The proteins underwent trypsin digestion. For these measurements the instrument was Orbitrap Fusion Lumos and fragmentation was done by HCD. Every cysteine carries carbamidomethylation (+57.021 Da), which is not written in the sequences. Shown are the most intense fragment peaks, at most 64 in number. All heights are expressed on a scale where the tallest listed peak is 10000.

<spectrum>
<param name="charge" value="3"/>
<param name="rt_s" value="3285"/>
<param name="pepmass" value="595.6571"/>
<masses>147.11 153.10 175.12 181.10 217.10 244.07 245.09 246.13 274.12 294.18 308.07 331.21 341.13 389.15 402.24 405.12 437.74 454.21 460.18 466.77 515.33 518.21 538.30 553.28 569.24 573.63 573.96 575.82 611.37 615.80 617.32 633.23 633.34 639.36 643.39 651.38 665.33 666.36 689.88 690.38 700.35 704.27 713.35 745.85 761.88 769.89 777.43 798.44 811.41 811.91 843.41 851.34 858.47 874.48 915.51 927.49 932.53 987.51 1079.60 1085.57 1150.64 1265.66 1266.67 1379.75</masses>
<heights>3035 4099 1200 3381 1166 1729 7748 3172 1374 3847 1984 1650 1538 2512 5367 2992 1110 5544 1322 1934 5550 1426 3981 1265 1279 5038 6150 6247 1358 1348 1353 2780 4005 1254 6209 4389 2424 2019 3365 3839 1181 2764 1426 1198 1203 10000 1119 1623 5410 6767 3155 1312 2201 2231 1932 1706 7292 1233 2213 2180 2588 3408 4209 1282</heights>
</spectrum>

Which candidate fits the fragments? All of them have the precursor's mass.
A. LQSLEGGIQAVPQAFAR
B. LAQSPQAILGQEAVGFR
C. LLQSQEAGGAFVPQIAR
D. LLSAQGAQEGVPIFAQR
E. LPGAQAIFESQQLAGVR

Best fit: E
Matched b and y ions: 2 for A, 1 for B, 1 for C, 1 for D and 11 for E.

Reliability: secure, 99%
Assigned peaks: y1 175.12, y3 331.21, y4 402.24, y5 515.33, b6 538.30, y6 643.39, b7 651.38, b8 798.44, y8 858.47, b9 927.49, y9 987.51